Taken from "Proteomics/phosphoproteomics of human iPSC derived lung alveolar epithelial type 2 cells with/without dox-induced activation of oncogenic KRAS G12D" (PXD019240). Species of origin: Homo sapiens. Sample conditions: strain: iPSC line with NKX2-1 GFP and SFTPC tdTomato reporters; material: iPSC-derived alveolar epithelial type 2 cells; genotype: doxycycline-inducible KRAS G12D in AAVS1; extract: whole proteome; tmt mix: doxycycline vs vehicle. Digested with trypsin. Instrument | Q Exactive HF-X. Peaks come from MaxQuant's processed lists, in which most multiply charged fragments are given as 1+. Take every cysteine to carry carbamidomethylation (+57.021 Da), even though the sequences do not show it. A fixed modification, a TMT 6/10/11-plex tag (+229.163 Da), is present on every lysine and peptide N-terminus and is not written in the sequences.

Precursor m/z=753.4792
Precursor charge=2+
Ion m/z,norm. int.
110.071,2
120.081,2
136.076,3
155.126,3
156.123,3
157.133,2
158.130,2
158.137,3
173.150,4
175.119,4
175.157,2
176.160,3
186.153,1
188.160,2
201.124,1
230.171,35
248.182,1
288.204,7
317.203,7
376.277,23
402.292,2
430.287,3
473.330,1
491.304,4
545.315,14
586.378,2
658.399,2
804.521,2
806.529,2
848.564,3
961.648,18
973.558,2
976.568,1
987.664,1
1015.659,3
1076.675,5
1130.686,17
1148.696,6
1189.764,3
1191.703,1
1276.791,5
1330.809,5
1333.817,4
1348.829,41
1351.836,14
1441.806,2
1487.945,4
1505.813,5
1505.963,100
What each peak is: y1 at 376.277, y2 at 491.304, y3 at 848.564, y4 at 961.648, y5 at 1076.675, y6 at 1189.764, b1 at 317.203, b2 at 430.287, b3 at 545.315, b4 at 658.399, b5 at 1015.659, b6 at 1130.686, y6-H2O^2 at 586.378, a2 at 402.292, a5 at 987.664, precursor at 1505.963, cleaved tag at 230.171
Putative peptide: SIDLKDK
Conf.: high, 85%
Next best: SLDLKDK - very low, 10%
Chemical formula: C59[13C]12H123N12[15N]3O19
Calculated mass: 1504.9433 Da
Backbone bonds with an ion: 6 of 6
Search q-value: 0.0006
Precursor neutral mass: 1504.944 Da
Order not fixed by the main ion series: none